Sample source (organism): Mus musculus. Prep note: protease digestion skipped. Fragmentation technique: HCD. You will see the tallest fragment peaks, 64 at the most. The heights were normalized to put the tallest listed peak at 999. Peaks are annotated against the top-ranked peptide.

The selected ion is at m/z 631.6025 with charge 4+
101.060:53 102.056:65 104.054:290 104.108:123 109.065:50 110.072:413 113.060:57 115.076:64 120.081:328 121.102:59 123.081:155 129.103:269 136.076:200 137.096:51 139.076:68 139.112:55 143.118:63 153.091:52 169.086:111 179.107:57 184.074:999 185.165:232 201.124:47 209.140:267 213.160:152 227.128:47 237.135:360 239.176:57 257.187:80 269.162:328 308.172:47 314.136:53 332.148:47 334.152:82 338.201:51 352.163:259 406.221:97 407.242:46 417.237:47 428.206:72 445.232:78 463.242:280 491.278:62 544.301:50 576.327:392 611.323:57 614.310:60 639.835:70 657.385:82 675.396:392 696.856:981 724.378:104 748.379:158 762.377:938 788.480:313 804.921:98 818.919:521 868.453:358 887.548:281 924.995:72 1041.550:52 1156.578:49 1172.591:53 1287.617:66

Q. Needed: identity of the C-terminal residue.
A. Residue: leucine or isoleucine (L/I).

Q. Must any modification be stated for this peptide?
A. None.

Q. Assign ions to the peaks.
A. 269.162 is y2 +HL | 406.221 is y3 +H | 136.076 is y3+++ | 463.242 is y4 +G | 576.327 is y5 +L | 675.396 is y6 +V | 338.201 is y6++ | 788.480 is y7 +I | 887.548 is y8 +V | 237.135 is b2 +HV | 352.163 is b3 +D | 611.323 is b10++ | 639.835 is b11++ +G | 696.856 is b12++ +N | 762.377 is b13++ +M | 818.919 is b14++ +I | 868.453 is b15++ +V | 924.995 is b16++ +I | 445.232 is y4-H2O | 334.152 is b3-H2O | 209.140 is a2 | 185.165 is int(IV-CO) | 213.160 is int(IV) | 308.172 is int(LGH) | 332.148 is int(GHH) | 407.242 is int(VLGH) | 102.056 is E immonium | 104.054 is M immonium | 110.072 is H immonium | 120.081 is F immonium

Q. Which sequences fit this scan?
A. HVDPENFRLLGNMIVIVLGHHL
Est. probability: 0.99
Competing matches: none

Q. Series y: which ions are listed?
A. y2, y3, y4, y5, y6, y7 and y8.

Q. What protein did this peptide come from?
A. Hemoglobin subunit beta-1 (Hbb-b1, P02088), residues 98 to 119; number of other genes with the same peptide: 3.

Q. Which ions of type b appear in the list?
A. b2, b3, b10, b11, b12, b13, b14, b15 and b16.

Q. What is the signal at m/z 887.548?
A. What appears at m/z 887.548 is y8, namely the last 8 residues (VIVLGHHL), charge 1+.